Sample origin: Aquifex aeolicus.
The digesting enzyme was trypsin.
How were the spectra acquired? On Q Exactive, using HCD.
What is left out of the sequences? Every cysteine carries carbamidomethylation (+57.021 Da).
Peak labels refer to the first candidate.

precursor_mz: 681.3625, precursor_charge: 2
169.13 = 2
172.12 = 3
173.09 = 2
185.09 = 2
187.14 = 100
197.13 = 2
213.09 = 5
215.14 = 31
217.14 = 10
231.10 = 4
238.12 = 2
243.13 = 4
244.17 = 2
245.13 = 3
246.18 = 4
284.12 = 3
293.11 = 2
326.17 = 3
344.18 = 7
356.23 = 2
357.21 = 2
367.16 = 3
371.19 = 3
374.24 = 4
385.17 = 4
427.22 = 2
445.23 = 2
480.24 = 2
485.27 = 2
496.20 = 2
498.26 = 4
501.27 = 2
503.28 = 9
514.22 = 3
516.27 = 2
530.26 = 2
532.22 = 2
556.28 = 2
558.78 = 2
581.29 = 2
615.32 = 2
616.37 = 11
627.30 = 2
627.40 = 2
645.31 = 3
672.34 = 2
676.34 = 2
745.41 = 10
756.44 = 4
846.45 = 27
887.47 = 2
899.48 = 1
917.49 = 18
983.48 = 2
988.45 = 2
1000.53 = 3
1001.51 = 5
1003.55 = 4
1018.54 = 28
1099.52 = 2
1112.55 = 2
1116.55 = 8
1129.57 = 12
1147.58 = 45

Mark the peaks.
y2 +VK 246.18, y3 +Q 374.24, y4 +E 503.28, y5 +I 616.37, y6 +E 745.41, y7 +T 846.45, y8 +A 917.49, y9 +T 1018.54, y10 +E 1147.58, b2 +TI 215.14, b3 +E 344.18, b4 +T 445.23, b5 +A 516.27, b10 1116.55, y3-18 356.23, y3-17 357.21, y4-18 485.27, y8-18 899.48, y9-18 1000.53, y9-17 1001.51, y9-17^2 501.27, y10-18 1129.57, b2-18 197.13, b3-18 326.17, b4-18 427.22, b5-18 498.26, b10-17 1099.52, a2 187.14, int TA 173.09, int ET-18 213.09, int ET 231.10, int IE 243.13, int IEQ 371.19

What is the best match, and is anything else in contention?
#1 TIETATEIEQVK - 0.99

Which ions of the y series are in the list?
y2, y3, y4, y5, y6, y7, y8, y9 and y10.

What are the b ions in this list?
b2, b3, b4, b5 and b10.